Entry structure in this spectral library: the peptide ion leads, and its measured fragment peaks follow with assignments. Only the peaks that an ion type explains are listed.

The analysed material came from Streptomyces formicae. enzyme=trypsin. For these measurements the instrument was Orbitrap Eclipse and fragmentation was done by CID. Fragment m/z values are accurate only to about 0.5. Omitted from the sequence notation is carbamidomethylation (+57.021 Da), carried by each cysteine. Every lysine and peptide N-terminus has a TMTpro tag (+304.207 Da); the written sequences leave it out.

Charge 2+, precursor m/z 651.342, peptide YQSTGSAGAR
'440.28': 14 (a1) / '468.26': 54 (b1) / '518.26': 15 (y6)
'596.25': 33 (b2) / '619.38': 20 (y7) / '642.40': 100 (p-H2O 2+)
'683.40': 15 (b3) / '706.40': 40 (y8) / '784.46': 11 (b4)
'834.42': 63 (y9) / '928.47': 20 (b6) / '999.47': 23 (b7)
'1056.51': 11 (b8) / '1127.57': 36 (b9)
P(correct): 0.99

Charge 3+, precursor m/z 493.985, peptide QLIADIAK
'365.86': 4 (b4 2+) / '423.27': 15 (b5 2+) / '451.35': 51 (y1)
'452.19': 8 (y1 isotope) / '479.81': 100 (b6 2+) / '515.34': 58 (b7 2+)
'522.36': 70 (y2) / '523.37': 10 (y2 isotope) / '546.37': 2 (b2)
'659.44': 4 (b3) / '730.52': 4 (b4) / '845.51': 23 (b5)
'846.46': 7 (b5 isotope)
P(correct): 0.99

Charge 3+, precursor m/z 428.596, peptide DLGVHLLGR
'232.13': 10 (y2) / '298.17': 72 (y5 2+) / '345.21': 41 (y3)
'347.71': 11 (y6 2+) / '376.20': 19 (y7 2+) / '413.74': 49 (b5 2+)
'420.22': 100 (b1) / '421.17': 11 (b1 isotope) / '422.60': 21 (p-H2O 3+)
'432.75': 3 (y8 2+) / '458.32': 59 (y4) / '459.29': 13 (y4 isotope)
'470.25': 16 (b6 2+) / '526.86': 5 (b7 2+) / '590.35': 17 (b3)
'591.28': 3 (b3 isotope) / '595.39': 31 (y5) / '596.35': 7 (y5 isotope)
'689.44': 40 (b4) / '690.44': 9 (b4 isotope)
P(correct): 0.98

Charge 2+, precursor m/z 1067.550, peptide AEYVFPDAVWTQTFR
'376.29': 19 (b1) / '505.32': 36 (b2) / '640.36': 14 (a3)
'668.41': 60 (b3) / '669.36': 23 (b3 isotope) / '739.42': 15 (a4)
'767.43': 100 (b4) / '768.46': 52 (b4 isotope) / '838.42': 22 (y6)
'886.58': 11 (a5) / '914.54': 99 (b5) / '1008.56': 95 (y8)
'1126.54': 57 (b7) / '1220.61': 99 (y10) / '1296.69': 17 (b9)
'1367.66': 67 (y11) / '1466.71': 21 (y12) / '1629.77': 12 (y13)
P(correct): 0.99